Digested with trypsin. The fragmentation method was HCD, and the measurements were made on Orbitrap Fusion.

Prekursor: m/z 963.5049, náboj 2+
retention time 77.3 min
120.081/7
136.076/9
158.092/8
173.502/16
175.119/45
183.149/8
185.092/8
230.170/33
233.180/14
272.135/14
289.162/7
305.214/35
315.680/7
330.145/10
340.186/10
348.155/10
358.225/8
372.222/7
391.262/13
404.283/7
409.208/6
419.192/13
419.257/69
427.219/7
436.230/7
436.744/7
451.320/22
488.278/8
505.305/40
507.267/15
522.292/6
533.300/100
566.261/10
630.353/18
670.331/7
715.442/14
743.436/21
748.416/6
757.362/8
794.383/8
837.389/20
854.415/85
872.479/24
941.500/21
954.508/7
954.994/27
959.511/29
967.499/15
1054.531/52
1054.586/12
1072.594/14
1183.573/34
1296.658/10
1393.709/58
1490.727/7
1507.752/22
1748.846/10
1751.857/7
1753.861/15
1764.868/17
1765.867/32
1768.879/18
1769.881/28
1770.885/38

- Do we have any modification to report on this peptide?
  Yes. The peptide carries the following: a TMTpro tag on the N-terminus.

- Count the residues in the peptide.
  A total of 14 residues.

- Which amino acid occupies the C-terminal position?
  R, that is, arginine.

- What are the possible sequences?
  {"[TMTpro]-NNPIESIPSYAFNR": "99%"}

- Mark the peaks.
  y1+ = 175.119, y2+ = 289.162, y3+ = 436.230, y4+ = 507.267, y5+ = 670.331, y6+ = 757.362, y7+ = 854.415, y8+ = 967.499, y9+ = 1054.531, y10+ = 1183.573, y11+ = 1296.658, y12+ = 1393.709, y13+ = 1507.752, b1+ = 419.257, b2+ = 533.300, b3+ = 630.353, b4+ = 743.436, b5+ = 872.479, b6+ = 959.511, b7+ = 1072.594, y1-NH3+ = 158.092, y2-NH3+ = 272.135, y7-NH3+ = 837.389, y13-NH3+ = 1490.727, b6-H2O+ = 941.500, b7-H2O+ = 1054.586, a1+ = 391.262, a2+ = 505.305, a4+ = 715.442, precursor-H2O++ = 954.508, precursor-NH3++ = 954.994, internal-PS = 185.092, internal-PSY-H2O = 330.145, internal-PIE = 340.186, internal-PSY = 348.155, internal-PSYA = 419.192, internal-PIES = 427.219, internal-PSYAF = 566.261, imm(F) = 120.081, imm(Y) = 136.076, whole tag = 305.214

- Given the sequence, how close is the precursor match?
  Calculated m/z 963.5057 implies an error of -0.8 ppm.

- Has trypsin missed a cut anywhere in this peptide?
  There are none.

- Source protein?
  Leucine-rich repeat-containing protein 4 (Lrrc4, Q45R42), residues 155 to 168 (shared; other genes: 2).

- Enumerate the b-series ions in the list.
  b1, b2, b3, b4, b5, b6 and b7.